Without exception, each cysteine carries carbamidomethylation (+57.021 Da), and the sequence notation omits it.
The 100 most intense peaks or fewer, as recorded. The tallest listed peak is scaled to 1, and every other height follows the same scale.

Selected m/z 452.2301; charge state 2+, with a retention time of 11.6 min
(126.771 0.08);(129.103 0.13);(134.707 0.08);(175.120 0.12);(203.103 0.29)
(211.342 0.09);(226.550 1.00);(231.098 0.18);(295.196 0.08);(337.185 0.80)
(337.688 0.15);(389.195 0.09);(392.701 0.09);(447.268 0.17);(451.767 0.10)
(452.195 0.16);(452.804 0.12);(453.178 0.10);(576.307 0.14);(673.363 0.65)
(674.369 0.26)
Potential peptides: {"TEPEKGSR": "high"}
Modifications: none
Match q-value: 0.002
Protein match: Acyl-CoA dehydrogenase NM domain-like protein (FOMPIDRAFT_1037237, S8E1H6)
Residues: 211-218
Observed mass: 902.446 Da
Order taken from the database: T1-E2, K5-S7
Fragment matches:
- y1, 175.120
- y4, 447.268
- y5, 576.307
- y6, 673.363
- y6^2+, 337.185
- b2, 231.098
- y7-H2O^2+, 392.701
- a2, 203.103
- y6^2+ isotope, 337.688
- y6 isotope, 674.369

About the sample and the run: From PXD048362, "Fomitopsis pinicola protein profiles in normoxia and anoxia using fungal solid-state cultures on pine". The sample material stems from Fomitopsis pinicola. Protease used: trypsin. Analysis was carried out on Orbitrap Exploris 480.